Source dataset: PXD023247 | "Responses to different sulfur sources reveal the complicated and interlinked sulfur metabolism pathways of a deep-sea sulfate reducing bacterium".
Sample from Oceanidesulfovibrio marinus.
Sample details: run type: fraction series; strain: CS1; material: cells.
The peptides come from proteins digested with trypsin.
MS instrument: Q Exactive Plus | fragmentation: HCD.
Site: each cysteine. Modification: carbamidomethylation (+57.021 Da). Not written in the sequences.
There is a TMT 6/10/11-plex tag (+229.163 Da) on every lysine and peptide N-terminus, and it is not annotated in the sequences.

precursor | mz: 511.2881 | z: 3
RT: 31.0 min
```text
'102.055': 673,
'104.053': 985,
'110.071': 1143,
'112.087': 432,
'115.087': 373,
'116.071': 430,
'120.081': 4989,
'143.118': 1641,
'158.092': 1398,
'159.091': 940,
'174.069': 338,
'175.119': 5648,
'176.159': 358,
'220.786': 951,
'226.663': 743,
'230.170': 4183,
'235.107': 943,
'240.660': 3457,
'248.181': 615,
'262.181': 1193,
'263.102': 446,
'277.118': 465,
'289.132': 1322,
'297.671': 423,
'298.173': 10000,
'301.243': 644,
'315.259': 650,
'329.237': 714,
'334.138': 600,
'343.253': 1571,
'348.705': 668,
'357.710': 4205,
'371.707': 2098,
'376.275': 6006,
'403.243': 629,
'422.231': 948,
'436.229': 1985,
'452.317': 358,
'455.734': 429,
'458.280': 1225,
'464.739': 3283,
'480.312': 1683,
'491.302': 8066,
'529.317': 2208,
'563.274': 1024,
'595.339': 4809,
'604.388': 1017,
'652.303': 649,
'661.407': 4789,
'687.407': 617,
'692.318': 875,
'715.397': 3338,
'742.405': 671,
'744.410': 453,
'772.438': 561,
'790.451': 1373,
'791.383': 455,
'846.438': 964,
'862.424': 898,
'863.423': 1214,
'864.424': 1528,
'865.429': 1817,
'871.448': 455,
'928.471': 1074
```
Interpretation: IHDFEGIDK (prob. 99%)
Elemental formula: C64[13C]8H112N14[15N]2O20
Theoretical neutral mass: 1530.8448 Da
Mass error: -1.5 ppm
Matched intensity: 61%
Backbone bonds with an ion: 8 of 8
From protein: Iron-containing alcohol dehydrogenase (DQK91_21595, A0A6P1Z9T4)
Residues: 121-129
Peaks accounted for:
- y1, 376.275
- y2, 491.302
- y3, 604.388
- y4, 661.407
- y5, 790.451
- b1, 343.253
- b2, 480.312
- b2++, 240.660
- b3, 595.339
- b3++, 298.173
- b4, 742.405
- b4++, 371.707
- b5, 871.448
- b5++, 436.229
- b6, 928.471
- b6++, 464.739
- y5-H2O, 772.438
- b6-H2O++, 455.734
- a1, 315.259
- a2, 452.317
- DF-CO internal, 235.107
- DF internal, 263.102
- FE internal, 277.118
- FEG internal, 334.138
- imm. E, 102.055
- imm. H, 110.071
- imm. F, 120.081
- whole tag, 230.170